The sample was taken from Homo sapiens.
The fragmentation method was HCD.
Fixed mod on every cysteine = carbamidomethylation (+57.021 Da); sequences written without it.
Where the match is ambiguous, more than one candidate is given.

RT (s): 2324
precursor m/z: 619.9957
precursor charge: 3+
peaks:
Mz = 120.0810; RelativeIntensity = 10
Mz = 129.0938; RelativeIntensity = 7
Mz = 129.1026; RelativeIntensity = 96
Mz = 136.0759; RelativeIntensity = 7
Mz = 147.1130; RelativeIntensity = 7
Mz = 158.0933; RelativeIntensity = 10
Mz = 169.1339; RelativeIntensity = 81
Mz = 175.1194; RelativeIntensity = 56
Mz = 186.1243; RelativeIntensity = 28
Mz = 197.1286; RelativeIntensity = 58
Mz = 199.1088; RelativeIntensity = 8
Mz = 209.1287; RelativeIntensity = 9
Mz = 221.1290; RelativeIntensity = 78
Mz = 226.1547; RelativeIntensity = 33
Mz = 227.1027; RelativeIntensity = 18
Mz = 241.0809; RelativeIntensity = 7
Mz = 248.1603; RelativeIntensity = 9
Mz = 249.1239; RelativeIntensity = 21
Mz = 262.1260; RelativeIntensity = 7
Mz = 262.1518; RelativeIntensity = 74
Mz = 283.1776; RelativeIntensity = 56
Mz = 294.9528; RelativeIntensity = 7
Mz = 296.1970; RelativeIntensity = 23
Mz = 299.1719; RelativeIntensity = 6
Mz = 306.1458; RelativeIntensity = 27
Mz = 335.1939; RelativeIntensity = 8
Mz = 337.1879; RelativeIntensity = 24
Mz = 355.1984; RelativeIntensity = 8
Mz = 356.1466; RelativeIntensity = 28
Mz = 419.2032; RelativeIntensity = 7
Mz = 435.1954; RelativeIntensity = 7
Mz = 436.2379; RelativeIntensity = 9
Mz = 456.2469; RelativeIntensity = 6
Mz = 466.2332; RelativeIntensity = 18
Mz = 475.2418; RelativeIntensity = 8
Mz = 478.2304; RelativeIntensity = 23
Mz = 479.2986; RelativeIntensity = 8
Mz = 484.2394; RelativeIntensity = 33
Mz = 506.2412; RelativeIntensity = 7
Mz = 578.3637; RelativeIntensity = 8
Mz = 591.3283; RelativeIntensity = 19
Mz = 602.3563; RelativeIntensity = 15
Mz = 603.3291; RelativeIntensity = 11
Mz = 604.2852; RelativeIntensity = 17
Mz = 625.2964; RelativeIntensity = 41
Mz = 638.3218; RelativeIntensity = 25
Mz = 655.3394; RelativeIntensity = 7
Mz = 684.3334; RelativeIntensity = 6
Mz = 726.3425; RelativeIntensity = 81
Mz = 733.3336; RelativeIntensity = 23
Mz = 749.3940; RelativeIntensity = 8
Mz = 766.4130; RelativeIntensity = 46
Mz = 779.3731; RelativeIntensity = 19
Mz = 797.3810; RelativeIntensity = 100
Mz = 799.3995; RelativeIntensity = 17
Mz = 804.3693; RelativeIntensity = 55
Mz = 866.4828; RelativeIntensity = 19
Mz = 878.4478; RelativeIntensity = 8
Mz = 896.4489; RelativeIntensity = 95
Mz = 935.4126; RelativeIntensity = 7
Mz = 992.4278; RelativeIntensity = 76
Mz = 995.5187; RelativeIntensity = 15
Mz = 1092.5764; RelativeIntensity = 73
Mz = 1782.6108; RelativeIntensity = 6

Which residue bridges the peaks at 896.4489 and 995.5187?
Observed difference: 99.0698. Matching residue: valine (V). Residue mass: 99.0684.

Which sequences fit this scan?
KPEEPGKPVVATFSESR - 99%

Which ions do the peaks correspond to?
120.0810 imm. F; 158.0933 y1-NH3; 169.1339 int. PV-CO; 175.1194 y1; 186.1243 int. GK; 197.1286 int. PV; 199.1088 int. PE-CO; 209.1287 b2-NH3; 221.1290 int. TF-CO; 226.1547 b2; 227.1027 int. PE; 249.1239 int. TF; 262.1518 y2; 283.1776 int. PGK; 296.1970 int. PVV; 337.1879 b3-H2O; 355.1984 b3; 356.1466 int. PEE; 456.2469 a4; 466.2332 b4-H2O; 478.2304 y4; 479.2986 int. PGKPV; 484.2394 b4; 578.3637 int. PGKPVV; 625.2964 y5; 638.3218 b6; 726.3425 y6; 766.4130 b7; 779.3731 y7-H2O; 797.3810 y7; 878.4478 y8-H2O; 896.4489 y8; 995.5187 y9; 1092.5764 y10

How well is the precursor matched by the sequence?
The mass error is +1.1 ppm, as the calculated m/z is 619.9950.